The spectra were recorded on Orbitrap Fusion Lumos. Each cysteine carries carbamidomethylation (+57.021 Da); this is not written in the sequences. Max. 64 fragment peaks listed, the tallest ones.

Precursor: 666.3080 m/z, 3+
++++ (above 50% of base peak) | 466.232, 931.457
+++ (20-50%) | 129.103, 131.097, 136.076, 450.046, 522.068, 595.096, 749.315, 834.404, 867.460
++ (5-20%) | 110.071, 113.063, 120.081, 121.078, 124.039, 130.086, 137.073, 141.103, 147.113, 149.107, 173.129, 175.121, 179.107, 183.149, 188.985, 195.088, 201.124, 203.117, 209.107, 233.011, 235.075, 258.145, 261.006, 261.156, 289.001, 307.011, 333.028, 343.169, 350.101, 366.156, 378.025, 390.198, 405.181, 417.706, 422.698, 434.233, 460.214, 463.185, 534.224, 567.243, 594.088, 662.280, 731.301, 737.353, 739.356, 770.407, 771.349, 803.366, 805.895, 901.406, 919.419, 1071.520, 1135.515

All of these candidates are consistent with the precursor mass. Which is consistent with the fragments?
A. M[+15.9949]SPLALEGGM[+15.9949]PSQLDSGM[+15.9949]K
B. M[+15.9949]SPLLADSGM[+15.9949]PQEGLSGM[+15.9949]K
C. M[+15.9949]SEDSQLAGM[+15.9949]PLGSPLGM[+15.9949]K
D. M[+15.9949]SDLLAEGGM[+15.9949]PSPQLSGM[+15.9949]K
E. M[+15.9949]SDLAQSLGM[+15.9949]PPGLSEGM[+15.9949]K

It's E: M[+15.9949]SDLAQSLGM[+15.9949]PPGLSEGM[+15.9949]K. Matched fragment ions of the b and y series: 2 for A, 3 for B, 2 for C, 4 for D and 15 for E.

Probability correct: 0.99
Annotated peaks: {"y1-H2O": 129.103, "y1-NH3": 130.086, "y1": 147.113, "b2": 235.075, "SLG internal": 258.145, "b3": 350.101, "SLGM[+15.9949] internal": 405.181, "y8²⁺": 417.706, "y9-CH4SO²⁺": 434.233, "b4": 463.185, "y9²⁺": 466.232, "b5": 534.224, "y5": 567.243, "b6": 662.280, "b7-H2O": 731.301, "y7": 737.353, "b7": 749.315, "y8-CH4SO": 770.407, "y8": 834.404, "y9-CH4SO": 867.460, "b9-H2O": 901.406, "b9": 919.419, "y9": 931.457, "y11-CH4SO": 1071.520, "y11": 1135.515}